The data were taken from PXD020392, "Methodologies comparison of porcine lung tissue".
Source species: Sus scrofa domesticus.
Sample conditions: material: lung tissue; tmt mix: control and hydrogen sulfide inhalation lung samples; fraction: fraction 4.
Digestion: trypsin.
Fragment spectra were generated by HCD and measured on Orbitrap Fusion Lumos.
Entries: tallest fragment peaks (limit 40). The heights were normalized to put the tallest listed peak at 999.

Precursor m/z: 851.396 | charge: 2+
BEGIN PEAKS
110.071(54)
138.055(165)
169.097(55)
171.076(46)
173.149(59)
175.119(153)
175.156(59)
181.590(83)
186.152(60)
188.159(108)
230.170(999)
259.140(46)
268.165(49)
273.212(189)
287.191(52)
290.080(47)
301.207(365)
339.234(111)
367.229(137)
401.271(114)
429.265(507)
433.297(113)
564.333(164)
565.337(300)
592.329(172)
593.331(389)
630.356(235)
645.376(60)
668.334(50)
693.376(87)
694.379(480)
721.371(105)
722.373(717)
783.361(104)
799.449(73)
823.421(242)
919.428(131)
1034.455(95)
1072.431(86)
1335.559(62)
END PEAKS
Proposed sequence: [+229.1629]-HWDDC[+57.0215]EPAVSTR
Confidence: 85%
Competing matches: something else - 15%
Modified residues: a TMT 6/10/11-plex tag on the N-terminus and carbamidomethylation on C5
Molecular formula: C69[13C]4H109N20[15N]O24S
Calculated mass: 1700.7780 Da
Share of listed intensity explained: 32%
Bond coverage: 5 of 11
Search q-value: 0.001
Residues the ladder does not order: W2-D3, C5-E6, P7-T11
Peak labels:
BEGIN PEAKS
110.071(54) imm. H
138.055(165) unknown
169.097(55) unknown
171.076(46) unknown
173.149(59) unknown
175.119(153) y1
175.156(59) unknown
181.590(83) unknown
186.152(60) unknown
188.159(108) unknown
230.170(999) tag ion
259.140(46) y2-NH3
268.165(49) unknown
273.212(189) unknown
287.191(52) unknown
290.080(47) unknown
301.207(365) unknown
339.234(111) a1
367.229(137) b1
401.271(114) unknown
429.265(507) unknown
433.297(113) unknown
564.333(164) unknown
565.337(300) unknown
592.329(172) unknown
593.331(389) unknown
630.356(235) y6
645.376(60) unknown
668.334(50) b3
693.376(87) unknown
694.379(480) unknown
721.371(105) unknown
722.373(717) unknown
783.361(104) b4
799.449(73) unknown
823.421(242) unknown
919.428(131) y8
1034.455(95) y9
1072.431(86) b6
1335.559(62) y11
END PEAKS